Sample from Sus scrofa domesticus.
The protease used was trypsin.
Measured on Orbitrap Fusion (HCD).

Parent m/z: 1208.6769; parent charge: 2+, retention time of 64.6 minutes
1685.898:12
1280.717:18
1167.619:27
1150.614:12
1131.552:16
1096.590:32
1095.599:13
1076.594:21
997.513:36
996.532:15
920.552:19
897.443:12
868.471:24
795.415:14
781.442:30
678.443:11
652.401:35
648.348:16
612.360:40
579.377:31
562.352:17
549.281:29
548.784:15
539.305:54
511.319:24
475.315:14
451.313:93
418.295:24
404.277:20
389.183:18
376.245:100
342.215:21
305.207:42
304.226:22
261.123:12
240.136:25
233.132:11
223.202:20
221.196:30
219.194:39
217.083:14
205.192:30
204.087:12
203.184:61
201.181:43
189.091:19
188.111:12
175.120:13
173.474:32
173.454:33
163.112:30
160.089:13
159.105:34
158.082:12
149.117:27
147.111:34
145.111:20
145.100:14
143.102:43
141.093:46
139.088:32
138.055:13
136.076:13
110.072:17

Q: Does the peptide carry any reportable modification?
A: Yes, it has an iTRAQ 8-plex tag on the N-terminus and an iTRAQ 8-plex tag on K16.

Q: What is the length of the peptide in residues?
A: Residues: 16.

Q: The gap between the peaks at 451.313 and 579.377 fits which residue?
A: Taking the difference yields 128.064, in agreement with glutamine (Q), residue mass 128.059.

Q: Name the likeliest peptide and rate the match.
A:
- (itraq8)-AYLESEVAISEELVQK(itraq8) (confident)

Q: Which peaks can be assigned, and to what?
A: y1 451.31; y2 579.38; y3 678.44; b1 376.25; b2 539.31; b3 652.40; b4 781.44; b5 868.47; b6 997.51; b7 1096.59; b8 1167.62; b9 1280.72; y2-NH3 562.35; a2 511.32; Imm-Y 136.08

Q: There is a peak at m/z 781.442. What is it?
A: The annotation at m/z 781.442 is b4, which stands for the first 4 residues (AYLE), charge 1+.

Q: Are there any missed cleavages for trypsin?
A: There are none.

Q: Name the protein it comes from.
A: Reticulon (RTN4, A0A8D1UIZ3), residues 1082 to 1097.